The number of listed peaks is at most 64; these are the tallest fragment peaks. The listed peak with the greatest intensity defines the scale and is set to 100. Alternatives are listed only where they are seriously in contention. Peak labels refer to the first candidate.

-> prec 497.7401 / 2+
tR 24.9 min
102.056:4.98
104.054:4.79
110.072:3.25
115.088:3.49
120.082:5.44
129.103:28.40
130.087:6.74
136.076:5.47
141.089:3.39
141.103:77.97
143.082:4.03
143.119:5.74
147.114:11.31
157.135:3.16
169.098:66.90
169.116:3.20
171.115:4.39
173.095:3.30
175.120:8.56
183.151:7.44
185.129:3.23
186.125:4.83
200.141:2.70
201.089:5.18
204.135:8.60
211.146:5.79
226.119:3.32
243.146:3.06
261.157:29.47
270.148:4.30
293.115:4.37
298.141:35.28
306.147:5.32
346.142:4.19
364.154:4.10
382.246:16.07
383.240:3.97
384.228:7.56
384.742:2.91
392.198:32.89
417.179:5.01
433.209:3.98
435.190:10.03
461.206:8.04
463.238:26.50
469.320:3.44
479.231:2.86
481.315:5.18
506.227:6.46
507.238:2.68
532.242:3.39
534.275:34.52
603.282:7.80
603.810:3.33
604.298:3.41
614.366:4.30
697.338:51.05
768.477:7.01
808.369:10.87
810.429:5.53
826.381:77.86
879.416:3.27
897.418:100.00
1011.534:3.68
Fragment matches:
* 147.114 = y1
* 204.135 = y2
* 261.157 = y3
* 392.198 = y4
* 463.238 = y5
* 534.275 = y6
* 697.338 = y7
* 826.381 = y8
* 897.418 = y9
* 169.098 = b2
* 298.141 = b3
* 461.206 = b4
* 532.242 = b5
* 603.282 = b6
* 129.103 = y1-H2O
* 130.087 = y1-NH3
* 186.125 = y2-H2O
* 243.146 = y3-H2O
* 808.369 = y8-H2O
* 879.416 = y9-H2O
* 141.103 = a2
* 270.148 = a3
* 433.209 = a4
* 115.088 = int AA-CO
* 143.082 = int AA
* 173.095 = int AE-CO
* 201.089 = int AE
* 293.115 = int EY
* 306.147 = int YAA
* 346.142 = int AEY-H2O
* 364.154 = int AEY
* 435.190 = int AEYA
* 102.056 = imm(E)
* 104.054 = imm(M)
* 136.076 = imm(Y)
Peptide candidates:
1) PAEYAAMGGK: 99%
Modified residues: none; Calculated mass: 993.4590 Da; Precursor mass error: +6.7 ppm; Share of listed intensity explained: 83%; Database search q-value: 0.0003; Residues whose order the peaks leave open: none

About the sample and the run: Conditions of this sample: material: cells; genotype: wild type; treatment: electron donor: methanol; dose: 20 mM; medium: sulfate basal medium with cobalt and vitamin B12; time: mid-exponential phase. Digestion protease: trypsin. Acquisition: HCD on Orbitrap Exploris 480.